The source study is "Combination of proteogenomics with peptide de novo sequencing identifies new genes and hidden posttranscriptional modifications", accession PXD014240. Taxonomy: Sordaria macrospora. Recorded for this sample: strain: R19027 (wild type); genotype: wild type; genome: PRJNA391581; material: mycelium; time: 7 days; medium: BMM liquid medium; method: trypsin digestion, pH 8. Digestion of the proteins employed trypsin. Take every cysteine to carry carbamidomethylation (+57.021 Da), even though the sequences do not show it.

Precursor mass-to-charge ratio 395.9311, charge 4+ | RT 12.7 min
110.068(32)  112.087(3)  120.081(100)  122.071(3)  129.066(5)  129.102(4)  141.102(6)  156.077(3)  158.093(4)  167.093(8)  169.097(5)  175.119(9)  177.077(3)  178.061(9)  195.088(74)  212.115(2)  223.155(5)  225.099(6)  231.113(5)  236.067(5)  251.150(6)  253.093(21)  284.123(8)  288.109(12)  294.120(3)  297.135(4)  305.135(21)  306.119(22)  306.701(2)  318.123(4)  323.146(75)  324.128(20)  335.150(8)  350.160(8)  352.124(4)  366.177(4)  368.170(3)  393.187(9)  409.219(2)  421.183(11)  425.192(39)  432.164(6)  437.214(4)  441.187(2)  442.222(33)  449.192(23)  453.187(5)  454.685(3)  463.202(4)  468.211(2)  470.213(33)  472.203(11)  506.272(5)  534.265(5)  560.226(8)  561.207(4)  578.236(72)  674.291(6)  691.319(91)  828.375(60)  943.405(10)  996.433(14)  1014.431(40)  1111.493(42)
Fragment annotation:
* 175.119 = y(1)
* 335.150 = y(2)
* 449.192 = y(3)
* 225.099 = y(3)^2
* 578.236 = y(4)
* 691.319 = y(5)
* 828.375 = y(6)
* 943.405 = y(7)
* 472.203 = y(7)^2
* 1014.431 = y(8)
* 1111.493 = y(9)
* 195.088 = b(2)
* 323.146 = b(3)
* 470.213 = b(4)
* 158.093 = y(1)-NH3
* 318.123 = y(2)-NH3
* 432.164 = y(3)-NH3
* 560.226 = y(4)-H2O
* 561.207 = y(4)-NH3
* 674.291 = y(5)-NH3
* 463.202 = y(7)-H2O^2
* 996.433 = y(8)-H2O
* 177.077 = b(2)-H2O
* 305.135 = b(3)-H2O
* 306.119 = b(3)-NH3
* 453.187 = b(4)-NH3
* 167.093 = a(2)
* 442.222 = a(4)
* 141.102 = PA-CO internal
* 169.097 = PA internal
* 223.155 = HL-CO internal
* 251.150 = HL internal
* 253.093 = DH internal
* 284.123 = PAD internal
* 324.128 = ADH internal
* 366.177 = DHL internal
* 421.183 = PADH internal
* 437.214 = ADHL internal
* 534.265 = PADHL internal
* 112.087 = immonium R-NH3
* 120.081 = immonium F
Interpretation: GHQFPADHLENCR, 0.99
Mods: only the fixed ones | Molecular formula: C66H97N23O21S | Mass error: +0.2 ppm | Cleavages seen: 11 of 12 | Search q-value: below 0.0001 | Residues whose order the peaks leave open: G1-H2